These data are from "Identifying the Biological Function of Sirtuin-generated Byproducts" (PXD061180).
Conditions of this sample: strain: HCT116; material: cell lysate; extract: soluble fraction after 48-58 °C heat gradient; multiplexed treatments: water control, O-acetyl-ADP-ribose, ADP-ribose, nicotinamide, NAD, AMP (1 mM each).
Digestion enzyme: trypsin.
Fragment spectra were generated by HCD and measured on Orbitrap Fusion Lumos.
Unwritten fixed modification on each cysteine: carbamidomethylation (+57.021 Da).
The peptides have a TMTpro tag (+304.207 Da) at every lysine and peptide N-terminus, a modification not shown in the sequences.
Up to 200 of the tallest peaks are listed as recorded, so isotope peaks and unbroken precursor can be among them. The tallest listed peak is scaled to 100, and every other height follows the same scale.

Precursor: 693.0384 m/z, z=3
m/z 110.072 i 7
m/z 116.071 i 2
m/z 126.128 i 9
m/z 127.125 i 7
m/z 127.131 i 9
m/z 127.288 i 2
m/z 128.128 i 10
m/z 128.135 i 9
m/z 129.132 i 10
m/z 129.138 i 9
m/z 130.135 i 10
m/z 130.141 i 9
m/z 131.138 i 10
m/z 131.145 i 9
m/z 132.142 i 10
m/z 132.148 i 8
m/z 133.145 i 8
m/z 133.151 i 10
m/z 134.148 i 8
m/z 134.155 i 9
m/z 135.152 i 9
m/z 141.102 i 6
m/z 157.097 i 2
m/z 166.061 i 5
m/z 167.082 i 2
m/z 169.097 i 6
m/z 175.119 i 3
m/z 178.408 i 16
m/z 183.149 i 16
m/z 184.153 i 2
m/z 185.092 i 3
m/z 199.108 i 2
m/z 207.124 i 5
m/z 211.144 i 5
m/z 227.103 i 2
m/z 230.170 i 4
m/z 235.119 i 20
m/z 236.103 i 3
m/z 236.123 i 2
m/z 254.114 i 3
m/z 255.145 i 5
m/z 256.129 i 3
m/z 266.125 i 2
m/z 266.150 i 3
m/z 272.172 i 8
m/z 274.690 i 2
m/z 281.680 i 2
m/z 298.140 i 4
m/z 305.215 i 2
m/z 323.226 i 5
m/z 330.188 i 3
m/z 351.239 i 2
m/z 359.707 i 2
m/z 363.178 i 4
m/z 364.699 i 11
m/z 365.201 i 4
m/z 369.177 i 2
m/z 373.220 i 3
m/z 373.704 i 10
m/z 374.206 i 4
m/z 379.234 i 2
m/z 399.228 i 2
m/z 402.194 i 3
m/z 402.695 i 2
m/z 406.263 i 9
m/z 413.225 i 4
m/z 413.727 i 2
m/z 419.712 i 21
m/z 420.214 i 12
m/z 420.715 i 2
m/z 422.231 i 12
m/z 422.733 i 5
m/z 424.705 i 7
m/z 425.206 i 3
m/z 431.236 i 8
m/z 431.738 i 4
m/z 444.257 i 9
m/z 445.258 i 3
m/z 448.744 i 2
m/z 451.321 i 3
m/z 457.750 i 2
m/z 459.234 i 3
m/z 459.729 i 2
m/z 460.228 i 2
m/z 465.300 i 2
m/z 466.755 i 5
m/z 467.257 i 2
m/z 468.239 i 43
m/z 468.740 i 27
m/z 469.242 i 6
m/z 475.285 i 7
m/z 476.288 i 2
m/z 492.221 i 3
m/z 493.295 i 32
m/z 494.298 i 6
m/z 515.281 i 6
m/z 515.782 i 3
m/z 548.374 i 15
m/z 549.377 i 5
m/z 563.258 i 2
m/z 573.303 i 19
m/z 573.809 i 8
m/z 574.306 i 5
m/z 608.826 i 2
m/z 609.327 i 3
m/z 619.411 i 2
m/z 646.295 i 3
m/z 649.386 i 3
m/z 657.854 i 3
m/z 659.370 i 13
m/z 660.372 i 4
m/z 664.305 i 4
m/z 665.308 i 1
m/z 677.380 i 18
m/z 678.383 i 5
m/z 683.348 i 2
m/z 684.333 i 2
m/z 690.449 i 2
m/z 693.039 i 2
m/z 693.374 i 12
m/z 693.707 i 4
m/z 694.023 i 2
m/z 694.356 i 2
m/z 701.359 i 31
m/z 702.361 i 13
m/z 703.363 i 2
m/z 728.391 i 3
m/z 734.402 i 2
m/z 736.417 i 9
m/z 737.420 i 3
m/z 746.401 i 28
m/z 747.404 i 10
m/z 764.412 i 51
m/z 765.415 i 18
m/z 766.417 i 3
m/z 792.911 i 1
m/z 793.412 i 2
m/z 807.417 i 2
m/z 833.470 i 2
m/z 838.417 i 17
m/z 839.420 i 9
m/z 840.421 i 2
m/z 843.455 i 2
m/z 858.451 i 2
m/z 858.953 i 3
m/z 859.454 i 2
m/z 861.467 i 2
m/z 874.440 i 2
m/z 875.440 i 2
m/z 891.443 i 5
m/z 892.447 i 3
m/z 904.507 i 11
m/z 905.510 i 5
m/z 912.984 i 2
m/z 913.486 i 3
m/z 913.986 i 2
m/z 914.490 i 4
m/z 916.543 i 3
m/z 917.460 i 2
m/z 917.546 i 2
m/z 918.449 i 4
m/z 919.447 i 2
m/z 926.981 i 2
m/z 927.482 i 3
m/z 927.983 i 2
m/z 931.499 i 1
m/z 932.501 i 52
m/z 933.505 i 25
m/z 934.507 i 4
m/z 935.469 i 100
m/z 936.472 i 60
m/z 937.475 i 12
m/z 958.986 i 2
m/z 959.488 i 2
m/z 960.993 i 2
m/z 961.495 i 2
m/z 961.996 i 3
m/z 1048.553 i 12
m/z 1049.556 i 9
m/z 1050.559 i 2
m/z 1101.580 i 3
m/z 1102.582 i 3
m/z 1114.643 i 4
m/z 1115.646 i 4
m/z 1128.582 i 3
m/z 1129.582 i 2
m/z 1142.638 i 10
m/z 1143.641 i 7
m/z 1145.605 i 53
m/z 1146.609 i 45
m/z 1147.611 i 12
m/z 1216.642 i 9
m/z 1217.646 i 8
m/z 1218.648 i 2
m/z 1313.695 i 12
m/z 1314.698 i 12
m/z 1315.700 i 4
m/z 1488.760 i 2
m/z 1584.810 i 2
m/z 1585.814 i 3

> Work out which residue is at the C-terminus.
R, that is, arginine.

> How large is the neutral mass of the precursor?
First m/z − 1.00728, then × 3: 2076.093 Da.

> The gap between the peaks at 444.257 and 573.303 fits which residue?
Delta = 129.046; match: glutamate (E) (residue mass 129.043).

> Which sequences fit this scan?
TSPSSPAPLPHQEATPR (confident)

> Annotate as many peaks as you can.
y1 at 175.12, y2 at 272.17, y3 at 373.22, y4 at 444.26, y5 at 573.30, y6 at 701.36, y7 at 838.42, y7++ at 419.71, y8 at 935.47, y8++ at 468.24, y9 at 1048.55, y10 at 1145.61, y11 at 1216.64, y11++ at 608.83, y12 at 1313.70, y15 at 1584.81, y15++ at 792.91, b1 at 406.26, b2 at 493.30, b4 at 677.38, b5 at 764.41, b6 at 861.47, b7 at 932.50, b9 at 1142.64, y2-NH3 at 255.15, y6-H2O at 683.35, y6-NH3 at 684.33, y8-H2O at 917.46, y8-NH3 at 918.45, y8-H2O++ at 459.23, y8-NH3++ at 459.73, y10-NH3 at 1128.58, b2-H2O at 475.29, b4-H2O at 659.37, b5-H2O at 746.40, b6-H2O at 843.46, b7-H2O at 914.49, a2 at 465.30, a4 at 649.39, a5 at 736.42, a6 at 833.47, a7 at 904.51, a9 at 1114.64, parent+++ at 693.04, internal PA-CO at 141.10, internal SP-CO at 157.10, internal SP-H2O at 167.08, internal PA at 169.10, internal PL-CO at 183.15, internal SP at 185.09, internal TP at 199.11, internal PH-CO at 207.12, internal PL at 211.14, internal PH at 235.12, internal SPA at 256.13, internal HQ at 266.13, internal PAP at 266.15, internal PHQ at 363.18, internal PSSP at 369.18, internal PAPL at 379.23, internal PLPH at 445.26, internal PAPLP at 476.29, internal PHQE at 492.22, internal PHQEA at 563.26, internal PHQEAT at 664.31, internal PLPHQE at 702.36, immonium H at 110.07, cleaved tag at 305.22, tag reporter at 126.13, tag reporter at 127.13, tag reporter at 127.13, tag reporter at 128.13, tag reporter at 128.14, tag reporter at 129.13, tag reporter at 129.14, tag reporter at 130.14, tag reporter at 130.14, tag reporter at 131.14, tag reporter at 131.15, tag reporter at 132.14, tag reporter at 132.15, tag reporter at 133.15, tag reporter at 133.15, tag reporter at 134.15, tag reporter at 134.16, tag reporter at 135.15, internal PL-CO 13C at 184.15, internal PH 13C at 236.12, y7++ 13C at 420.21, y7++ 13C2 at 420.72, y8-NH3++ 13C at 460.23, y8++ 13C at 468.74, y8++ 13C2 at 469.24, b2 13C at 494.30, y5 13C at 574.31, y11++ 13C at 609.33, b4-H2O 13C at 660.37, internal PHQEAT 13C at 665.31, b4 13C at 678.38, internal PLPHQE 13C at 703.36, a5 13C at 737.42, b5-H2O 13C at 747.40, b5 13C at 765.42, b5 13C2 at 766.42, y15++ 13C at 793.41, y7 13C at 839.42, y7 13C2 at 840.42, a7 13C at 905.51, y8-NH3 13C at 919.45, b7 13C at 933.51, b7 13C2 at 934.51, y8 13C at 936.47, y8 13C2 at 937.48, y9 13C at 1049.56, y9 13C2 at 1050.56, a9 13C at 1115.65, y10-NH3 13C at 1129.58, b9 13C at 1143.64, y10 13C at 1146.61, y10 13C2 at 1147.61, y11 13C at 1217.65, y11 13C2 at 1218.65, y12 13C at 1314.70, y12 13C2 at 1315.70, y15 13C at 1585.81

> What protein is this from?
Anion exchange protein 2 (SLC4A2, P04920), residues 169 to 185.

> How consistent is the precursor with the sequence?
A theoretical m/z of 693.0381 puts the error at +0.4 ppm.